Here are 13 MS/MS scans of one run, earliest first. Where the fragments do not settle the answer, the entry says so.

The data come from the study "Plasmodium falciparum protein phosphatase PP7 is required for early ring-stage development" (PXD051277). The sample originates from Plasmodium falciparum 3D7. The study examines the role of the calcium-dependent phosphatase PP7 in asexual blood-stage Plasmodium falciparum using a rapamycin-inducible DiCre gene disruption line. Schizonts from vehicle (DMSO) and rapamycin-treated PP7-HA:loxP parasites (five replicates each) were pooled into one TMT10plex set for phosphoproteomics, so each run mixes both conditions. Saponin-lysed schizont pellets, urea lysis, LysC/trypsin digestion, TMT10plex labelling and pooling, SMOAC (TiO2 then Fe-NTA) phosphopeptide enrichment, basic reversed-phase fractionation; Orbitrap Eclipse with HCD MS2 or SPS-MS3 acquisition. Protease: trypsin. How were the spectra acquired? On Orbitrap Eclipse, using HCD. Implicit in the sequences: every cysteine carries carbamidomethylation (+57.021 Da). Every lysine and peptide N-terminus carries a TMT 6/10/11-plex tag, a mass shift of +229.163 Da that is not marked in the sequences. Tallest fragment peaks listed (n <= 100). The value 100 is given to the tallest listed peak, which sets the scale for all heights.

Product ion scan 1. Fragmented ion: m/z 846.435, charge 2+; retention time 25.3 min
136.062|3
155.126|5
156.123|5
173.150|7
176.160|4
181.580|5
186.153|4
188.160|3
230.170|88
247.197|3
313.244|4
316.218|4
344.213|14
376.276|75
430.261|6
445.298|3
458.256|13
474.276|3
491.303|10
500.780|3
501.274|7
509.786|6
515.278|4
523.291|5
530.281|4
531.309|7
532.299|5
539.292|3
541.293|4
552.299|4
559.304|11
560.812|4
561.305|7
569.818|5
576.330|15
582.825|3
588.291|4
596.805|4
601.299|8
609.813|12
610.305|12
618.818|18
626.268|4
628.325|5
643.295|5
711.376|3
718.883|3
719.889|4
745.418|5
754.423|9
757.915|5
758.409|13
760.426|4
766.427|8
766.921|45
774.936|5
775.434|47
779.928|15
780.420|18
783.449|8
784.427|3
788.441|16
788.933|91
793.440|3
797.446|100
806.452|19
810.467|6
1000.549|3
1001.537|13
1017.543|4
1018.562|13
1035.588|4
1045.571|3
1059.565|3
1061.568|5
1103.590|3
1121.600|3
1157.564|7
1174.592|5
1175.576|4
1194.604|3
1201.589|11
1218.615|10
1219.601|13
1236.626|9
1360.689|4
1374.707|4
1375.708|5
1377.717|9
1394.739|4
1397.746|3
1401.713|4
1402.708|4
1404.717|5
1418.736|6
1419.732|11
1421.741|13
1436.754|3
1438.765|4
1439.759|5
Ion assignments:
parent-H3PO4++: 797.446
tag ion: 230.170
y1: 376.276
b1: 344.213
b2: 458.256
b8-H3PO4++: 609.813
b3: 559.304
b8-H3PO4: 1218.615
y2: 491.303
a3: 531.309
y4: 810.467
a2: 430.261
b4-H3PO4: 628.325
b7-H3PO4++: 552.299
a1: 316.218
y6-H3PO4: 1035.588
b3-H2O: 541.293
b7-H3PO4: 1103.590
y2-NH3: 474.276
y4-NH3: 793.440
b5-H3PO4: 784.427
Top hit: NNTS(ph)RYRDK 98%
Mods: phosphorylation on S4; Taxon: Plasmodium falciparum; Neutral mass: 1690.855 Da

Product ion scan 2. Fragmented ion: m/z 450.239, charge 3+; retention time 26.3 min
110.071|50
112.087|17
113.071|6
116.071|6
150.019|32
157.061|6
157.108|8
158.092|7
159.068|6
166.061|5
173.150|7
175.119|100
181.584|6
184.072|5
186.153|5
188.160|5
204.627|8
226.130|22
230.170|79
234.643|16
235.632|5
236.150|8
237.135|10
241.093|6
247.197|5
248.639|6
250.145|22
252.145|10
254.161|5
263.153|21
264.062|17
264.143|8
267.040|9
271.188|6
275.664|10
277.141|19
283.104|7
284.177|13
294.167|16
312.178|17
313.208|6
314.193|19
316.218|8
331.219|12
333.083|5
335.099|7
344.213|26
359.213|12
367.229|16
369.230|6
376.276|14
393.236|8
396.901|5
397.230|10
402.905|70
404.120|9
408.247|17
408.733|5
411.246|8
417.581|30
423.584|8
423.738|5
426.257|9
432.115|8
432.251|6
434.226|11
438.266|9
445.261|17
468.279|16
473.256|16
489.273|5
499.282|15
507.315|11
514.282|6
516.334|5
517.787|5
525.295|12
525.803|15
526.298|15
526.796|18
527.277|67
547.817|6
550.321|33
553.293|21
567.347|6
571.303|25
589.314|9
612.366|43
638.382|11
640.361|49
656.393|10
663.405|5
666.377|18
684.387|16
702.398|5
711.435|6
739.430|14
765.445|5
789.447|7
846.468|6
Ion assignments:
y1: 175.119
tag ion: 230.170
imm(H): 110.071
y4-NH3: 550.321
parent-H3PO4+++: 417.581
b1: 344.213
b4-H3PO4: 571.303
y3-NH3++: 226.130
y2-NH3: 314.193
b2: 445.261
imm(R-NH3): 112.087
y3++: 234.643
y3: 468.279
b5-H3PO4: 684.387
y4++: 284.177
y2: 331.219
y4-NH3++: 275.664
y1-H2O: 157.108
a1: 316.218
internal VHR: 393.236
y1-NH3: 158.092
y6++: 369.230
b3-H3PO4: 514.282
y4: 567.347
y2-H2O: 313.208
y5-NH3: 663.405
Top hit: NTS(ph)GLVHRR 95%
Mods: phosphorylation on S3; Taxon: Plasmodium falciparum; Neutral mass: 1347.695 Da

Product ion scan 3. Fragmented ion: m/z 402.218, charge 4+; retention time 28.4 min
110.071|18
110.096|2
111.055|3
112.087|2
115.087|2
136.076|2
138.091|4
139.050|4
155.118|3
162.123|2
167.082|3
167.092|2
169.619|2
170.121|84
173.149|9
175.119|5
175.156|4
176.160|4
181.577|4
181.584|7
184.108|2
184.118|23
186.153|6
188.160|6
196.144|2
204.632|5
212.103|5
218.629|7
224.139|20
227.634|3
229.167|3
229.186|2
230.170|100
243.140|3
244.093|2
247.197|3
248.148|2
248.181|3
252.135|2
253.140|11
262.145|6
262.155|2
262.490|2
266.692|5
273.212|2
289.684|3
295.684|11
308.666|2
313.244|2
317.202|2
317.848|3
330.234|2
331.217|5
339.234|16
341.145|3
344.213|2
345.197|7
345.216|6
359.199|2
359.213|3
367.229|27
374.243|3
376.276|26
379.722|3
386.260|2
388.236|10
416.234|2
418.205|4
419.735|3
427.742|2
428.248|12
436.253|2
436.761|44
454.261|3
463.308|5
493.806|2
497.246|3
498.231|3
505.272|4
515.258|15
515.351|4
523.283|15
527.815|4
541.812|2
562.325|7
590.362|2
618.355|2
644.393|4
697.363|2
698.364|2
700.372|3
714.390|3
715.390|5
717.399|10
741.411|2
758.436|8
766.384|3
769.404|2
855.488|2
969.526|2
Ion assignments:
tag ion: 230.170
y5++: 436.761
b1: 367.229
y1: 376.276
b1++: 184.118
imm(H): 110.071
a1: 339.234
b3-H3PO4: 523.283
y5-NH3++: 428.248
y4++: 388.236
y4-NH3: 758.436
b2-H2O++: 218.629
b3-H3PO4++: 262.145
y3++: 331.217
y2++: 266.692
y3-NH3: 644.393
y7-H3PO4++: 527.815
y2-NH3: 515.351
y4-NH3++: 379.722
internal PNER: 497.246
b2++: 227.634
b2: 454.261
internal PNE: 341.145
y5-NH3: 855.488
b2-H2O: 436.253
imm(R-NH3): 112.087
Top hit: HSS(ph)LPNERK 98%
Mods: phosphorylation on S3; Taxon: Plasmodium falciparum; Neutral mass: 1604.843 Da

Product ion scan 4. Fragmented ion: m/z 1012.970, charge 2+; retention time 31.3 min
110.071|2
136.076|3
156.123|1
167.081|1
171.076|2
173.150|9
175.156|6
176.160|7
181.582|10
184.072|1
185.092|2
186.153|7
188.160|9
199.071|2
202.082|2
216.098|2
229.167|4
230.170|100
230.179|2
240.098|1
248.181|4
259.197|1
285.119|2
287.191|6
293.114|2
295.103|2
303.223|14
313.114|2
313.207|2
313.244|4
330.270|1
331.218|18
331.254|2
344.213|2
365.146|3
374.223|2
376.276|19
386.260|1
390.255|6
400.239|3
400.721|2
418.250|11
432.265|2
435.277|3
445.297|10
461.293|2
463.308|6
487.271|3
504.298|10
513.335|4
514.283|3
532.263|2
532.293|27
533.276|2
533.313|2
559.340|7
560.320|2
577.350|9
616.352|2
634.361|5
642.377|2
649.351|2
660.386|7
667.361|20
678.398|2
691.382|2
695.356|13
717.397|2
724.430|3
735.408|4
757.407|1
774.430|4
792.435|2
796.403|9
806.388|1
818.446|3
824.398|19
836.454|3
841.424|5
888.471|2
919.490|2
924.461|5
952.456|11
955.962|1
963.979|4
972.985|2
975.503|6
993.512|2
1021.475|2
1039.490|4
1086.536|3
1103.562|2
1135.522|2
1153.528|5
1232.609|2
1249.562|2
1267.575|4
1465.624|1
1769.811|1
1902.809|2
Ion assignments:
tag ion: 230.170
b3: 532.293
a4: 667.361
y1: 376.276
b5: 824.398
b1: 331.218
a1: 303.223
b4: 695.356
b6: 952.456
b2: 418.250
y2-H2O: 445.297
a3: 504.298
a5: 796.403
y3: 577.350
y3-H2O: 559.340
y4-H3PO4: 660.386
y7-H3PO4: 975.503
y2: 463.308
a2: 390.255
a6: 924.461
b8: 1153.528
parent-H3PO4++: 963.979
y5-H3PO4: 774.430
b9: 1267.575
b7: 1039.490
imm(Y): 136.076
b3-H2O: 514.283
b2-H2O: 400.239
internal SNY: 365.146
y6-H3PO4: 888.471
internal QS: 216.098
internal SN: 202.082
y9-H3PO4: 1232.609
y3-NH3: 560.320
y8-H3PO4: 1103.562
b8-H2O: 1135.522
b9-H2O: 1249.562
b7-H2O: 1021.475
internal YE: 293.114
b5-H2O: 806.388
internal SN-H2O: 184.072
Top hit: TSNYEQSNNT(ph)NSK 98%
Mods: phosphorylation on T10; Taxon: Plasmodium falciparum; Neutral mass: 2023.925 Da

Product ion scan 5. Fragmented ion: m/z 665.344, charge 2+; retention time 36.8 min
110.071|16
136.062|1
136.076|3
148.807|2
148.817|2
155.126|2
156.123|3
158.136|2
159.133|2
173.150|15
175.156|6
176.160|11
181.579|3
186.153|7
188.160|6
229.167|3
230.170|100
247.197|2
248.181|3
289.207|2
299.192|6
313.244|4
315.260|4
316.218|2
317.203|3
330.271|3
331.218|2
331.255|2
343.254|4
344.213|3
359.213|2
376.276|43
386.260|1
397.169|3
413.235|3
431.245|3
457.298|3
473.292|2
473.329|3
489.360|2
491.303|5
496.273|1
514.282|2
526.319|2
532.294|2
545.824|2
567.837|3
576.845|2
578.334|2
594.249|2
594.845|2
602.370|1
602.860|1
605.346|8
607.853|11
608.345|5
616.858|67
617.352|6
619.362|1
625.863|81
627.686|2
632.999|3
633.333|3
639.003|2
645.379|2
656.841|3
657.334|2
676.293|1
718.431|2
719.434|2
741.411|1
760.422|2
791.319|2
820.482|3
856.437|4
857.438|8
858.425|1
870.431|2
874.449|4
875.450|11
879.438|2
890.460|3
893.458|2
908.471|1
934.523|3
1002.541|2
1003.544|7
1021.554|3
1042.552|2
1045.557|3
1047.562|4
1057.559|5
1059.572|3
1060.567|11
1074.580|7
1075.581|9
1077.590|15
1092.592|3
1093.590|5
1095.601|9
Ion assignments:
tag ion: 230.170
y1: 376.276
y3: 605.346
y2: 491.303
b6-H3PO4: 856.437
b2-H2O: 413.235
b1: 317.203
b2: 431.245
b3-H3PO4: 514.282
y4: 718.431
b3-H2O: 594.249
a1: 289.207
y2-H2O: 473.292
b5-H3PO4: 741.411
Top hit: SNT(ph)INDK 60%; else S(ph)NTINDK 30%
These differ only in where the modification sits.
Taxon: Plasmodium falciparum; Neutral mass: 1328.673 Da

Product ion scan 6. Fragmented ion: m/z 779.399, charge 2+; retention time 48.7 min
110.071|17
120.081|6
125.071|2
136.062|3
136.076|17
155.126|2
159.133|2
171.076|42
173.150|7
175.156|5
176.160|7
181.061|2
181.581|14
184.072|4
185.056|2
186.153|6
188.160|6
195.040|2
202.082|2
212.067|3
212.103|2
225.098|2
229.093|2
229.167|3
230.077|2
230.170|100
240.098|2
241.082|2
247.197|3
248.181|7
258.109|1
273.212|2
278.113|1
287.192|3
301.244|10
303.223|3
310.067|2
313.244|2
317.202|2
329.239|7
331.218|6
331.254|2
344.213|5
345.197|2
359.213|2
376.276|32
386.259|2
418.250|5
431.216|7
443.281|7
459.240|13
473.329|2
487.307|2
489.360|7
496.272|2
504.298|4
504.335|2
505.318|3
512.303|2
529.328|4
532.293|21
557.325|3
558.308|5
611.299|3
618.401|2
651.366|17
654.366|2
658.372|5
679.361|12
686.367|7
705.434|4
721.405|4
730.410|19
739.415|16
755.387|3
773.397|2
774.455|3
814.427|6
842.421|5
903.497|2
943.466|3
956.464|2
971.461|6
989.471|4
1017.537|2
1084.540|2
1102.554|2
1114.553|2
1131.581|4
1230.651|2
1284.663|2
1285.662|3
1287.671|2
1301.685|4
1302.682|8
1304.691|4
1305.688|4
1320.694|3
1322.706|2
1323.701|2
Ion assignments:
tag ion: 230.170
y1: 376.276
parent-H3PO4++: 730.410
a1: 301.244
b1: 329.239
b2: 443.281
y2: 489.360
b4: 686.367
b7-H3PO4: 971.461
b6-H3PO4: 842.421
a4: 658.372
y4-H2O++: 344.213
y4: 705.434
a3: 529.328
y8-H3PO4: 1131.581
y5-H3PO4: 774.455
b3: 557.325
b5-H3PO4: 755.387
y7-H3PO4: 1017.537
b8-H3PO4: 1084.540
y3: 618.401
y6-H3PO4: 903.497
Top hit: VNNES(ph)SEIK 65%; else VNNESS(ph)EIK 35%
These differ only in where the modification sits.
Taxon: Plasmodium falciparum; Neutral mass: 1556.783 Da

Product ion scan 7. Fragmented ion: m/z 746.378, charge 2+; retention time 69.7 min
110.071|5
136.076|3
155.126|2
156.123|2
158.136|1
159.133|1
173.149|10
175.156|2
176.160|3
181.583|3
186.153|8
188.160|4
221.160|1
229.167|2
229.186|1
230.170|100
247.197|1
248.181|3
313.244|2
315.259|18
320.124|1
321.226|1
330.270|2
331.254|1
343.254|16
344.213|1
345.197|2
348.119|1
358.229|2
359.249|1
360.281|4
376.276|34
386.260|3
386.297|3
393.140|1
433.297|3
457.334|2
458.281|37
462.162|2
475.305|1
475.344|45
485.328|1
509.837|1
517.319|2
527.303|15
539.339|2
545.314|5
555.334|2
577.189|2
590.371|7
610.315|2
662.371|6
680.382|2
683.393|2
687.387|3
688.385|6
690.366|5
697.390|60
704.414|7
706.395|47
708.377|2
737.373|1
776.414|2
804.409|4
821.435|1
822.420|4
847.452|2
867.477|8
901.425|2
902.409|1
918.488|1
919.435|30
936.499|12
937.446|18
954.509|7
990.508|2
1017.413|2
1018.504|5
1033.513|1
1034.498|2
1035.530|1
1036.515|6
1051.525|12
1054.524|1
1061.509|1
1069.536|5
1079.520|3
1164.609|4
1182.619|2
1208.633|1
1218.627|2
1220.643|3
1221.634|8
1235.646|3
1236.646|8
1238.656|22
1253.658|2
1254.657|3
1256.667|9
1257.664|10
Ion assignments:
tag ion: 230.170
parent-H3PO4++: 697.390
y2: 475.344
b2: 458.281
y1: 376.276
b6-H3PO4: 919.435
a1: 315.259
b1: 343.254
b3-H3PO4: 527.303
y7-H3PO4: 1051.525
y6-H3PO4: 936.499
y5: 867.477
y4: 704.414
y3: 590.371
b4-H3PO4: 690.366
b7-H3PO4: 1018.504
b5-H3PO4: 804.409
y4-NH3: 687.387
imm(Y): 136.076
b6: 1017.413
y2-H2O: 457.334
y1-NH3: 359.249
parent-H2O++: 737.373
internal YND: 393.140
Top hit: IDS(ph)YNDVK 99%
Mods: phosphorylation on S3; Taxon: Plasmodium falciparum; Neutral mass: 1490.741 Da

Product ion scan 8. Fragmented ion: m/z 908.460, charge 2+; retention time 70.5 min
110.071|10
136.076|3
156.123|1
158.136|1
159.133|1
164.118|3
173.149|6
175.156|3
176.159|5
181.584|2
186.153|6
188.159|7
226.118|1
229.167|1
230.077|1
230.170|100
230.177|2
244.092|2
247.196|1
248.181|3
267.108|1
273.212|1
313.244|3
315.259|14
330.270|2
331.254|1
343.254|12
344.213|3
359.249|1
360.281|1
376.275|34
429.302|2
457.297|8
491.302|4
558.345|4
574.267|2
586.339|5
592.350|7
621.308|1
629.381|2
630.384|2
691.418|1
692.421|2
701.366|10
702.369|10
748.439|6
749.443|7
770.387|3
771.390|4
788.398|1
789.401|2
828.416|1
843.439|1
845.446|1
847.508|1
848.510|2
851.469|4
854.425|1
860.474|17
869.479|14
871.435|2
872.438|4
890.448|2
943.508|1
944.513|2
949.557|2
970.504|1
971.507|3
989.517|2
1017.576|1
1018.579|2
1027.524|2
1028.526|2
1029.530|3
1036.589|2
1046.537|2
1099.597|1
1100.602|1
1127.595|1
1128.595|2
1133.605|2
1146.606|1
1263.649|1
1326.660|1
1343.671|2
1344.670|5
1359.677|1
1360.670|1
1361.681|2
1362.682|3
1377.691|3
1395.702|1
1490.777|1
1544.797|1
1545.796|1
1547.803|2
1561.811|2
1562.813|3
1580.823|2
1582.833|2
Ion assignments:
tag ion: 230.170
y1: 376.275
a1: 315.259
b1: 343.254
b4: 701.366
b2: 457.297
y3: 592.350
y5: 748.439
b3: 586.339
y2: 491.302
a3: 558.345
b5-H2O: 770.387
y7 M+1: 1029.530
y7: 1028.526
b6-H3PO4: 871.435
a2: 429.302
b8-H3PO4: 1027.524
y6: 847.508
y4: 691.418
b5: 788.398
y1-NH3: 359.249
b7-H3PO4: 970.504
y8-H3PO4: 1017.576
Top hit: INEDST(ph)VGVTDK 95%; else INEDS(ph)TVGVTDK 5%
These differ only in where the modification sits.
Mods: phosphorylation on T6; Taxon: Plasmodium falciparum; Neutral mass: 1814.905 Da

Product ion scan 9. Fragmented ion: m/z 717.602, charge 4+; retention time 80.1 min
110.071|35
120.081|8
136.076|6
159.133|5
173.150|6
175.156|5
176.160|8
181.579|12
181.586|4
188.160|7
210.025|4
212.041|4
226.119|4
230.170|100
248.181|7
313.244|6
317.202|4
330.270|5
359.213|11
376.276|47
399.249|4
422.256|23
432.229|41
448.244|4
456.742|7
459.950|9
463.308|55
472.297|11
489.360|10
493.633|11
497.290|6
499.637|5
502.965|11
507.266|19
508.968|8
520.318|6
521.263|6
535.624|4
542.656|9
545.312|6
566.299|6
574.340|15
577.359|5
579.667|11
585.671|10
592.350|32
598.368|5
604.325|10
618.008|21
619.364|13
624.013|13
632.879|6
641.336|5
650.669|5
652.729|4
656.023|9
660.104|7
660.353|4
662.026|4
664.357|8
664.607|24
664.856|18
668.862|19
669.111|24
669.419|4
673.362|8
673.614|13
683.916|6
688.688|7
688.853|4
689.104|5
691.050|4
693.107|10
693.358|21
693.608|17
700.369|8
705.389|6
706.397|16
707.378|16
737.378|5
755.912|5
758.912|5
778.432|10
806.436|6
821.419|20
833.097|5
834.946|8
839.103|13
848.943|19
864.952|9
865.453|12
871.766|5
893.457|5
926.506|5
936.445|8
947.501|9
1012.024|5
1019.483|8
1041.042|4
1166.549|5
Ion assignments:
tag ion: 230.170
y1: 376.276
imm(H): 110.071
parent-H3PO4++++ M+1: 693.358
parent-H3PO4++++ M+2: 693.608
b4: 706.397
b3: 619.364
y10++ M+1: 865.453
b1: 359.213
b2: 472.297
y4: 778.432
parent-H3PO4++++: 693.107
y2: 489.360
y10++: 864.952
imm(F): 120.081
b6-H3PO4++: 456.742
b7-H3PO4++: 521.263
y8++: 758.912
y5: 893.457
Top hit: EIFSHS(ph)EPDEKHDCEIK 95%
Mods: phosphorylation on S6; Taxon: Plasmodium falciparum; Neutral mass: 2866.379 Da

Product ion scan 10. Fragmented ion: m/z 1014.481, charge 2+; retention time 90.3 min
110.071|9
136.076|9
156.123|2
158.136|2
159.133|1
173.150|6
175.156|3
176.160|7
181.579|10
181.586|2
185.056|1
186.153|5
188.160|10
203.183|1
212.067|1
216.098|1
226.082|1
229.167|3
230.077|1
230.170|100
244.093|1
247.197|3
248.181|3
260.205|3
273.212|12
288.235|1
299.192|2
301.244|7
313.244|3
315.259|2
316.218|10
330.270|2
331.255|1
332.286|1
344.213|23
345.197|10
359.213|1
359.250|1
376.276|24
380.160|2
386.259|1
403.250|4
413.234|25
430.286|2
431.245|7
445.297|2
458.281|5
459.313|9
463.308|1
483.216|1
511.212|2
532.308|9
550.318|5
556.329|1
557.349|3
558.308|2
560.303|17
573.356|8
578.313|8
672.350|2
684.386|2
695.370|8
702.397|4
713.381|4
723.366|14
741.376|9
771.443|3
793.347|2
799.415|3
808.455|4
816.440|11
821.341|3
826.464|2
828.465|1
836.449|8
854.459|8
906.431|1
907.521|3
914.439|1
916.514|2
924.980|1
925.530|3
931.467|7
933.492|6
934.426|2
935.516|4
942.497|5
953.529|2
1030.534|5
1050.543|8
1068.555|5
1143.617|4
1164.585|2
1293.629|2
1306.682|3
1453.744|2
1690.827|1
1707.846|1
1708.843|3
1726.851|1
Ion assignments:
tag ion: 230.170
b2-H3PO4: 413.234
y1: 376.276
b1: 344.213
b3-H3PO4: 560.303
b4-H3PO4: 723.366
y5-CH4SO: 816.440
a1: 316.218
y2-CH4SO: 459.313
imm(Y): 136.076
y3-CH4SO: 573.356
b5-H3PO4: 836.449
b7-H3PO4: 1050.543
y6-CH4SO: 931.467
y7-CH4SO: 1030.534
y8-CH4SO: 1143.617
b6-H3PO4: 935.516
y4-CH4SO: 702.397
b4: 821.341
y9-CH4SO: 1306.682
b8-H3PO4: 1164.585
a4: 793.347
b5: 934.426
b9-H3PO4: 1293.629
b2: 511.212
y10-CH4SO: 1453.744
a5: 906.431
y1-NH3: 359.250
a2: 483.216
Top hit: NS(ph)FYLVDNENM(ox)K 99%
Mods: phosphorylation on S2 and oxidation on M11; Taxon: Plasmodium falciparum; Neutral mass: 2026.947 Da

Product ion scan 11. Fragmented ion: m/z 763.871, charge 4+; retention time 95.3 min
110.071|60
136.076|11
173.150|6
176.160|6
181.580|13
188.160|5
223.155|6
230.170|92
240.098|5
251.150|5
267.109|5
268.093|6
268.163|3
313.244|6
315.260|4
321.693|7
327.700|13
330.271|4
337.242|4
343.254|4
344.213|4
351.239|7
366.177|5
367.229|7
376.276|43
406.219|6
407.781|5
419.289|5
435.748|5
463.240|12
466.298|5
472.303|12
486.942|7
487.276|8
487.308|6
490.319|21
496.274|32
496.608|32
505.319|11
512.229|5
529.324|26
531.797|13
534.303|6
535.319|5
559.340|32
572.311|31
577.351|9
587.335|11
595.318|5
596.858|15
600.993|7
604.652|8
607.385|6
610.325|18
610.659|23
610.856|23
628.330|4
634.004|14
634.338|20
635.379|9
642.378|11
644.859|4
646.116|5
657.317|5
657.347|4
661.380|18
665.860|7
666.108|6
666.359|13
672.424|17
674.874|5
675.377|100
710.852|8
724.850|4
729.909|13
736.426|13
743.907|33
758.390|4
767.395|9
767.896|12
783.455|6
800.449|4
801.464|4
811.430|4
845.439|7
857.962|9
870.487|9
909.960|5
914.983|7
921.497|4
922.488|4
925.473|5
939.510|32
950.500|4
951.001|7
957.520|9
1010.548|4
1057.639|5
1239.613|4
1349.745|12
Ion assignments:
b7++: 675.377
tag ion: 230.170
imm(H): 110.071
y1: 376.276
b8++: 743.907
b8+++ M+1: 496.608
y3-H3PO4: 559.340
b8+++: 496.274
b10+++: 572.311
b5++: 529.324
b6++: 610.856
b11+++ M+1: 610.659
y2: 490.319
b12+++ M+1: 634.338
b11+++: 610.325
y4-H3PO4: 672.424
b12+++: 634.004
b7: 1349.745
b4++: 472.303
imm(Y): 136.076
b10++: 857.962
b11++: 914.983
b2++: 351.239
b12++ M+1: 951.001
internal HI-CO: 223.155
internal EH: 267.109
y3: 657.317
b3++: 407.781
internal HID: 366.177
b5: 1057.639
internal HI: 251.150
b1: 344.213
y5-H3PO4: 801.464
b9++: 800.449
b12++: 950.500
Top hit: NKIENYEHIDNASS(ph)EIS(ph)NK 55%; else NKIENYEHIDNAS(ph)SEIS(ph)NK 45%
These differ only in where the modification sits.
Taxon: Plasmodium falciparum; Neutral mass: 3051.455 Da

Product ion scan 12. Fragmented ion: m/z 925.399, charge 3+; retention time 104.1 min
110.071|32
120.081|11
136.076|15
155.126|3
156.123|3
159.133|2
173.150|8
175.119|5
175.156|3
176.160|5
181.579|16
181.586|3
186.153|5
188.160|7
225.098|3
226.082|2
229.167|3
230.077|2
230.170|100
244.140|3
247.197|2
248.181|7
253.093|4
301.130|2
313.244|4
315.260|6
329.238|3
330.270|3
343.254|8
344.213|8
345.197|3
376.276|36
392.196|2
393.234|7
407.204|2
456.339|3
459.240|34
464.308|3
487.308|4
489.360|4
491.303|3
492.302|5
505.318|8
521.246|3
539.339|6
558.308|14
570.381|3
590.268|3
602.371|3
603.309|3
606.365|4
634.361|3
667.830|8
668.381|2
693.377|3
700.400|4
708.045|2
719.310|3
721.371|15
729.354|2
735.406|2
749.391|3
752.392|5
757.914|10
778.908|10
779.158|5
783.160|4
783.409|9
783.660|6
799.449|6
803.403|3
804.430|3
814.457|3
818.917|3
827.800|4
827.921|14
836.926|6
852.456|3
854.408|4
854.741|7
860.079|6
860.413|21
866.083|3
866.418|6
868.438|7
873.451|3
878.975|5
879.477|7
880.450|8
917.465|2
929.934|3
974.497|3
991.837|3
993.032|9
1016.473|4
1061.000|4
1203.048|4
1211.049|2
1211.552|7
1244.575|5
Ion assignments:
tag ion: 230.170
b2: 459.240
b4: 721.371
imm(Y): 136.076
b3: 558.308
imm(F): 120.081
b1: 344.213
b5: 868.438
y1: 175.119
b8: 1244.575
y3++: 253.093
a4: 693.377
y2-H3PO4: 244.140
y4-H3PO4: 521.246
y3-H3PO4: 407.204
Top hit: NDVYFFNDEKEES(ph)NYS(ph)R 98%
Mods: phosphorylation on S13 and phosphorylation on S16; Taxon: Plasmodium falciparum; Neutral mass: 2773.175 Da

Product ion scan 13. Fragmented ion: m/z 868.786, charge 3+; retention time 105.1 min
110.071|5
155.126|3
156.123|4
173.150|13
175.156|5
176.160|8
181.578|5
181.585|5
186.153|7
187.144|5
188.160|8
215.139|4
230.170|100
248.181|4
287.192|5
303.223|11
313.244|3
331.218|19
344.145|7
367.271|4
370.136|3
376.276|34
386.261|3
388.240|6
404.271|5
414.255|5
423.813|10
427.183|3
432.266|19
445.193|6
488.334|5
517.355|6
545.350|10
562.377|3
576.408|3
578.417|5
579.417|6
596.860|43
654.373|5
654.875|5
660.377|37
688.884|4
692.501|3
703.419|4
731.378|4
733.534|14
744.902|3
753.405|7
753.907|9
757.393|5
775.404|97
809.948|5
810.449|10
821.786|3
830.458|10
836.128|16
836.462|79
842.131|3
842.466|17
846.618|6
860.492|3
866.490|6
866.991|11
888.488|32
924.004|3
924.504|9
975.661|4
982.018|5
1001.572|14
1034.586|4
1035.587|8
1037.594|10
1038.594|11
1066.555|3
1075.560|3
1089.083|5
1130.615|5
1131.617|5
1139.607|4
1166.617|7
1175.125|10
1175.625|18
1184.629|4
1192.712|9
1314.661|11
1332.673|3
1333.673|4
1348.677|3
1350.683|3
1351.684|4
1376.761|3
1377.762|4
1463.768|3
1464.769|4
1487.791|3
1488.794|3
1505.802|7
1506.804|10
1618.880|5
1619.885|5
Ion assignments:
tag ion: 230.170
b5: 775.404
y6++: 596.860
b4: 660.377
y1: 376.276
b6: 888.488
b1: 331.218
b2: 432.266
parent-H3PO4+++: 836.128
b7: 1001.572
y2: 733.534
a1: 303.223
b10-H3PO4: 1314.661
y11-H3PO4++ M+1: 866.991
y9-H3PO4 M+1: 1506.804
b3: 545.350
y3++: 423.813
y6: 1192.712
y9-H3PO4++ M+1: 753.907
internal LDD: 344.145
y9-H3PO4++: 753.405
y9-H3PO4: 1505.802
y3: 846.618
a3: 517.355
y11-H3PO4++: 866.490
internal TLDD: 445.193
internal TL-CO: 187.144
b8 M+1: 1131.617
y7++ M+1: 654.875
y10-H3PO4++: 809.948
b8: 1130.615
y10-H3PO4 M+1: 1619.885
b5-H2O: 757.393
a2: 404.271
y7++: 654.373
y4++: 488.334
y10-H3PO4: 1618.880
b2-H2O: 414.255
internal TL: 215.139
y2++: 367.271
y8-H3PO4++: 688.884
y8-H3PO4 M+1: 1377.762
y4: 975.661
y8-H3PO4: 1376.761
y12-H3PO4++: 924.004
a6: 860.492
Top hit: TTLDDIIES(ph)DGCEIKK 99%
Mods: phosphorylation on S9; Taxon: Plasmodium falciparum; Neutral mass: 2603.336 Da